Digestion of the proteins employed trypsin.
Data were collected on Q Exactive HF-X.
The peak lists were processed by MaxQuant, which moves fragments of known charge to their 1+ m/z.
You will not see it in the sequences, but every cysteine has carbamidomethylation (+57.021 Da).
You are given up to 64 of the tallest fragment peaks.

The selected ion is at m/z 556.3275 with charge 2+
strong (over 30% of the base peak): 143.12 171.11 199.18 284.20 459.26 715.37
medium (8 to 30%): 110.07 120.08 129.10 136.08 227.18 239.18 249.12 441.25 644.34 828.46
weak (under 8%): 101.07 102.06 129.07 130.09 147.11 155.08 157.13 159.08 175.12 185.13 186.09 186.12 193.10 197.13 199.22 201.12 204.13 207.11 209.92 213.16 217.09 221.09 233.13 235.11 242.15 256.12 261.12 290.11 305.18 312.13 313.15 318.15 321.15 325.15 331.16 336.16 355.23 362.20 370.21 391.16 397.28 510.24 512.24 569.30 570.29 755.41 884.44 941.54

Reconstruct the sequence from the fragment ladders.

The precursor at m/z 556.3275 with charge 2+ has a neutral mass of 1110.640 Da.

The y ions, taken from the C-terminus, build up from water plus a proton (19.018):
y1 147.11: +128.09 = K
y2 204.13: +57.02 = G
y3 305.18: +101.05 = T
y4 362.20: +57.02 = G
y5 459.26: +97.06 = P
y7 644.34: +185.08 = possibly A + N, or G + Q (order not shown)
y8 715.37: +71.03 = A
y9 828.46: +113.09 = L/I
y10 941.54: +113.08 = L/I
Mass difference, last y ion to MH+: 170.11 = possibly A + V, or G + L/I (order not shown)

The b ladder begins at 1.007 (a proton) and is read from the N-terminus:
b2 171.11: +170.10 = possibly A + V, or G + L/I (order not shown)
b3 284.20: +113.09 = L/I
b4 397.28: +113.08 = L/I

These singly charged ions give only part of the sequence: <170.10>LLA<185.08>PGTGK. Mass does not tell L from I, so L stands for either.

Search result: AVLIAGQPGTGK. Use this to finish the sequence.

170.10: AV, 170.106 by calculation
185.08: GQ, 185.080 by calculation
Calculated mass 1110.640 Da; observed 1110.640 Da.

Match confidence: 0.99
Peak annotations: 101.07 is imm Q | 129.07 is int(AG) | 129.10 is y1-H2O | 130.09 is y1-NH3 | 143.12 is a2 | 147.11 is y1 | 155.08 is int(PG) | 157.13 is int(IA-CO) | 159.08 is int(GT) | 171.11 is b2 | 185.13 is int(IA) | 186.09 is int(GQ) | 186.12 is y2-H2O | 199.18 is int(LI-CO) | 204.13 is y2 | 213.16 is int(VL) | 227.18 is int(LI) | 242.15 is int(IAG) | 284.20 is b3 | 305.18 is y3 | 313.15 is int(PGTG) | 355.23 is int(LIAG) | 362.20 is y4 | 370.21 is int(IAGQ) | 397.28 is b4 | 441.25 is y5-H2O | 459.26 is y5 | 569.30 is y6-H2O | 570.29 is y6-NH3 | 644.34 is y7 | 715.37 is y8 | 828.46 is y9 | 941.54 is y10